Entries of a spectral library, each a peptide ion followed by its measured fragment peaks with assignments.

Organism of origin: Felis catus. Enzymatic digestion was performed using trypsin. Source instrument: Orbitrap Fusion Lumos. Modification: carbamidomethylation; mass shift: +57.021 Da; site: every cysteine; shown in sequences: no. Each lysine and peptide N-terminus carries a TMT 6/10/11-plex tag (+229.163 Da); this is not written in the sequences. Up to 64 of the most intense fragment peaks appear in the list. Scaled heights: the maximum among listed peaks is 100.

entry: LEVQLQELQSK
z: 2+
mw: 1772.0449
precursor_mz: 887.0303
data:
- [110.071, 23]
- [162.022, 17]
- [179.048, 71]
- [230.170, 100, "intact tag"]
- [315.259, 17, "a1"]
- [343.254, 23, "b1"]
- [376.276, 18, "y1"]
- [430.723, 16]
- [458.282, 22]
- [459.954, 21]
- [463.309, 25, "y2"]
- [472.297, 41, "b2"]
- [492.640, 22]
- [492.975, 23]
- [515.650, 45]
- [515.983, 53]
- [516.317, 47]
- [521.989, 23]
- [543.372, 19, "a3"]
- [548.673, 20]
- [549.340, 29]
- [568.374, 21]
- [571.367, 20, "b3"]
- [582.372, 25]
- [616.353, 19]
- [631.901, 22]
- [632.406, 35]
- [672.320, 16]
- [672.817, 18]
- [688.926, 42]
- [689.425, 46]
- [699.422, 24, "b4"]
- [704.449, 16, "y4"]
- [730.394, 42]
- [738.458, 30]
- [772.968, 18]
- [773.468, 22]
- [773.974, 29]
- [782.477, 66]
- [812.509, 26, "b5"]
- [822.507, 20]
- [823.505, 27]
- [832.007, 20]
- [832.515, 30]
- [833.498, 23, "y5"]
- [854.953, 16]
- [859.436, 57]
- [878.518, 16, "parent-NH3 2+"]
- [881.044, 17]
- [881.545, 31]
- [889.485, 16]
- [930.472, 45]
- [940.566, 22, "b6"]
- [961.553, 25, "y6"]
- [1031.516, 22]
- [1032.528, 28]
- [1048.105, 19]
- [1069.607, 29, "b7"]
- [1074.634, 21, "y7"]
- [1146.543, 21]
- [1147.556, 36]
- [1182.680, 19, "b8"]
- [1301.763, 23, "y9"]
- [1618.943, 17]
Estimated confidence: 99%

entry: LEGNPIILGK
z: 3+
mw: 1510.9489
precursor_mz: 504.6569
data:
- [110.071, 3]
- [120.080, 2]
- [136.075, 3]
- [148.226, 4]
- [148.245, 7]
- [148.253, 4]
- [148.262, 2]
- [171.113, 3, "LG internal"]
- [181.097, 4]
- [183.149, 8]
- [199.107, 4]
- [199.180, 2]
- [230.170, 18, "intact tag"]
- [248.180, 7]
- [343.254, 4, "b1"]
- [344.160, 2]
- [348.200, 3]
- [362.543, 5]
- [370.711, 7]
- [371.874, 5]
- [376.276, 15, "y1"]
- [390.882, 5]
- [404.742, 3]
- [413.255, 5]
- [419.245, 5]
- [433.297, 43, "y2"]
- [440.252, 5]
- [456.308, 6]
- [466.590, 4]
- [472.297, 4, "b2"]
- [473.328, 11]
- [476.299, 3]
- [486.323, 11]
- [487.308, 29]
- [489.359, 2]
- [529.318, 7, "b3"]
- [540.350, 3]
- [540.856, 4]
- [543.313, 4]
- [546.381, 33, "y3"]
- [549.358, 2]
- [549.858, 5]
- [557.308, 7]
- [574.376, 2]
- [575.378, 4]
- [585.819, 11]
- [586.388, 3]
- [591.378, 3]
- [598.341, 2]
- [600.383, 7]
- [615.365, 6, "a4"]
- [642.360, 7]
- [643.361, 100, "b4"]
- [645.414, 2]
- [646.415, 4]
- [658.459, 2]
- [659.465, 33, "y4"]
- [690.428, 7]
- [699.383, 7]
- [740.414, 5, "b5"]
- [808.476, 3]
- [809.481, 4]
- [825.504, 3, "a6"]
- [853.498, 17, "b6"]
Estimated confidence: 99%

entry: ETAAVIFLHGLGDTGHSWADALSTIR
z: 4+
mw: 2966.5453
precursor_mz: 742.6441
data:
- [110.071, 83, "imm. H"]
- [120.080, 36, "imm. F"]
- [136.075, 24]
- [159.092, 7, "imm. W"]
- [175.118, 15, "y1"]
- [178.238, 15]
- [195.087, 9, "HG internal"]
- [230.170, 8, "intact tag"]
- [308.172, 6, "LHG internal"]
- [407.746, 8]
- [476.283, 15, "y4"]
- [480.220, 8]
- [508.278, 13]
- [531.297, 10, "b3"]
- [589.366, 11, "y5"]
- [602.335, 54, "b4"]
- [606.352, 9, "b9 2+"]
- [607.666, 9]
- [608.001, 13]
- [617.332, 9]
- [619.817, 6, "y11-H2O 2+"]
- [632.314, 6]
- [634.863, 23, "b10 2+"]
- [636.679, 6]
- [638.289, 13]
- [640.341, 13]
- [646.010, 6, "b17 3+"]
- [646.342, 8, "b17 3+ M+1"]
- [660.403, 44, "y6"]
- [691.906, 8]
- [701.403, 100, "b5"]
- [708.362, 11]
- [718.415, 24]
- [738.393, 7, "parent-NH3 4+"]
- [747.357, 6]
- [770.059, 8, "b20 3+"]
- [770.389, 14, "b20 3+ M+1"]
- [775.430, 27, "y7"]
- [777.428, 16, "b13 2+"]
- [777.930, 20, "b13 2+ M+1"]
- [793.881, 7, "y15 2+"]
- [814.486, 78, "b6"]
- [817.483, 38]
- [846.467, 51, "y8"]
- [848.370, 13]
- [856.464, 22, "b15 2+"]
- [856.965, 33, "b15 2+ M+1"]
- [870.430, 12]
- [878.933, 25, "y17 2+"]
- [911.489, 6]
- [938.957, 9, "y18-NH3 2+"]
- [947.461, 19, "y18 2+"]
- [947.962, 29, "y18 2+ M+1"]
- [961.554, 48, "b7"]
- [980.549, 8]
- [981.553, 8]
- [1004.502, 7]
- [1022.515, 20]
- [1032.545, 39, "y9"]
- [1074.638, 34, "b8"]
- [1078.036, 6]
- [1119.576, 46, "y10"]
- [1145.535, 10]
- [1256.645, 6, "y11"]
Estimated confidence: 99%

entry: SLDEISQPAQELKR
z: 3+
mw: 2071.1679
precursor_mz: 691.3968
data:
- [100.935, 6]
- [100.993, 5]
- [101.071, 9, "imm. Q"]
- [104.569, 5]
- [110.071, 15]
- [117.206, 6]
- [117.906, 6]
- [120.080, 10]
- [136.075, 8]
- [143.274, 7]
- [152.665, 9]
- [154.711, 7]
- [161.612, 7]
- [175.119, 30, "y1"]
- [178.240, 16]
- [230.170, 65, "intact tag"]
- [301.207, 9]
- [317.203, 14, "b1"]
- [353.556, 8]
- [376.275, 36]
- [414.291, 10]
- [478.637, 11]
- [490.320, 15]
- [535.280, 9]
- [535.830, 35, "y7 2+"]
- [545.313, 35, "b3"]
- [576.390, 13]
- [605.348, 9]
- [634.377, 25]
- [643.376, 16, "y9 2+"]
- [659.384, 59]
- [659.891, 100]
- [663.408, 12]
- [674.357, 65, "b4"]
- [676.720, 9]
- [685.394, 24, "parent-H2O 3+"]
- [699.917, 21, "y10 2+"]
- [755.927, 12, "y11-NH3 2+"]
- [759.446, 11, "a5"]
- [764.438, 20, "y11 2+"]
- [775.971, 9]
- [787.438, 24, "b5"]
- [857.912, 14]
- [874.473, 17, "b6"]
- [875.489, 10]
- [900.079, 11]
- [922.008, 22]
- [943.513, 10]
- [949.010, 18]
- [949.519, 24]
- [957.527, 72]
- [958.026, 96]
- [959.528, 44]
- [1002.528, 18, "b7"]
- [1070.651, 44, "y7"]
- [1224.589, 14]
- [1228.650, 12]
- [1755.902, 11]
- [1797.199, 11]
Estimated confidence: 99%

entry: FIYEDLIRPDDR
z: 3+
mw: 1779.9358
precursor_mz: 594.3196
data:
- [110.071, 2]
- [112.087, 3, "imm. R-NH3"]
- [120.081, 4, "imm. F"]
- [136.076, 4, "imm. Y"]
- [173.149, 2]
- [175.119, 18, "y1"]
- [175.156, 2]
- [178.238, 3]
- [230.170, 36, "intact tag"]
- [273.120, 2, "y2-NH3"]
- [290.146, 32, "y2"]
- [330.270, 2]
- [349.244, 2, "a1"]
- [376.276, 100]
- [377.238, 9, "b1"]
- [386.260, 2]
- [390.222, 3]
- [437.254, 8]
- [439.265, 2]
- [440.261, 2]
- [442.751, 19, "y7 2+"]
- [447.313, 17]
- [457.297, 2]
- [462.328, 2, "a2"]
- [490.322, 12, "b2"]
- [500.263, 4, "y8 2+"]
- [502.225, 8, "y4"]
- [548.375, 2]
- [559.343, 4]
- [566.294, 4]
- [576.370, 10]
- [585.356, 3]
- [590.272, 3]
- [598.367, 2]
- [598.532, 2]
- [599.370, 13]
- [640.365, 3, "b8 2+"]
- [641.300, 3, "y5-NH3"]
- [646.318, 2, "y10 2+"]
- [653.385, 7, "b3"]
- [684.458, 3]
- [702.856, 2, "y11 2+"]
- [710.390, 2]
- [711.377, 2]
- [712.454, 7]
- [728.393, 2]
- [746.405, 32, "b10 2+"]
- [754.382, 3, "y6-NH3"]
- [776.393, 2]
- [782.427, 5, "b4"]
- [803.435, 2]
- [803.916, 11, "b11 2+"]
- [804.908, 2]
- [812.412, 4]
- [812.916, 11]
- [825.542, 2]
- [860.457, 4]
- [897.454, 25, "b5"]
- [957.508, 17]
- [1002.486, 2]
- [1010.536, 7, "b6"]
- [1060.584, 2]
- [1262.653, 2]
- [1335.672, 4]
Estimated confidence: 99%

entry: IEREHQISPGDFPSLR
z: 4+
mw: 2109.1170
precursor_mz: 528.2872
data:
- [101.071, 5, "imm. Q"]
- [110.071, 15, "imm. H"]
- [120.081, 32, "imm. F"]
- [136.076, 15]
- [175.119, 15, "y1"]
- [187.144, 61]
- [215.139, 15]
- [230.170, 15, "intact tag"]
- [236.648, 18, "y4 2+"]
- [256.092, 4]
- [270.108, 11, "PGD internal"]
- [293.113, 7]
- [326.734, 6]
- [343.254, 5, "b1"]
- [358.229, 7]
- [369.888, 5]
- [375.235, 13, "y3"]
- [376.276, 13]
- [402.226, 7]
- [408.229, 5, "b8 3+"]
- [414.292, 5]
- [425.284, 5]
- [429.266, 44]
- [433.222, 5]
- [433.297, 26]
- [442.324, 7]
- [447.754, 12, "b5 2+"]
- [450.246, 11]
- [472.288, 59]
- [497.786, 9]
- [500.340, 22]
- [501.248, 5]
- [511.783, 30, "b6 2+"]
- [520.330, 5]
- [543.358, 6]
- [543.859, 7]
- [549.314, 25]
- [554.328, 10]
- [555.407, 22]
- [562.340, 28]
- [568.325, 14, "b7 2+"]
- [597.843, 6]
- [602.836, 16, "b8-H2O 2+"]
- [607.889, 15]
- [611.841, 25, "b8 2+"]
- [619.356, 12, "y5"]
- [635.357, 12]
- [661.407, 6]
- [678.357, 27]
- [688.878, 12, "b10 2+"]
- [711.396, 5]
- [711.496, 12]
- [735.430, 5]
- [746.391, 84, "b11 2+"]
- [784.421, 6]
- [791.404, 12, "y7"]
- [809.415, 19]
- [841.419, 100]
- [888.456, 8, "y8"]
- [894.502, 6, "b5"]
- [899.551, 8]
- [901.560, 9]
- [922.498, 15]
- [1333.648, 5]
Estimated confidence: 99%